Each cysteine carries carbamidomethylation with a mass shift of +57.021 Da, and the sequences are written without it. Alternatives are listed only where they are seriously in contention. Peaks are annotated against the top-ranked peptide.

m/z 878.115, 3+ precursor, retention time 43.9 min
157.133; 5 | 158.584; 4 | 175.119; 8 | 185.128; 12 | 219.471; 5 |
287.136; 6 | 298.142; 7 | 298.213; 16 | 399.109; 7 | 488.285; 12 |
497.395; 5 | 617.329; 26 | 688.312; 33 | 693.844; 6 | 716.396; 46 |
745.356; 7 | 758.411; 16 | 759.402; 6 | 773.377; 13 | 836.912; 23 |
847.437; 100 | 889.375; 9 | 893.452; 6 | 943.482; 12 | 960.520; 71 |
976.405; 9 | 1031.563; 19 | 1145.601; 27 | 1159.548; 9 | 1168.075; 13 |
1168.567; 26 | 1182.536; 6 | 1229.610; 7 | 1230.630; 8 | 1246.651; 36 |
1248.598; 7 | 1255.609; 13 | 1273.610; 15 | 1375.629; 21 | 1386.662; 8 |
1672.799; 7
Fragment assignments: y(1) +R at 175.119; y(4) +ELA at 488.285; y(5) +E at 617.329; y(6) +V at 716.396; y(7) +M at 847.437; y(8) +I at 960.520; y(9) +A at 1031.563; y(10) +N at 1145.601; y(11) +T at 1246.651; y(23)(2+) at 1168.075; b(2) +LA at 185.128; b(3) +I at 298.213; b(7) at 758.411; b(10) +GGA at 943.482; b(14) at 1273.610; y(16)-NH3(2+) at 836.912; y(23)-NH3(2+) at 1159.548; b(13)-H2O at 1168.567; b(14)-H2O at 1255.609; a(2) at 157.133; int(TNA) at 287.136; int(PEA) at 298.142
Best match: LAIPEAYGGAGADSITNAIMVEELAR
Confidence in the match: 0.99
Elemental formula: C114H186N30O39S
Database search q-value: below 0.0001
Cleavage: one end was not made by the enzyme
Residues whose order the peaks leave open: L1-A2, P4-Y7, G8-A10, G11-S14, E23-A25

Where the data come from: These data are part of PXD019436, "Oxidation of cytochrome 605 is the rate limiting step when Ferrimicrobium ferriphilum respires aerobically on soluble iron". Source species: Ferrimicrobium acidiphilum DSM 19497. Recorded for this sample: strain: DSM 19497; material: cells. The digesting enzyme was trypsin. The fragmentation method was HCD, and the measurements were made on Orbitrap Fusion.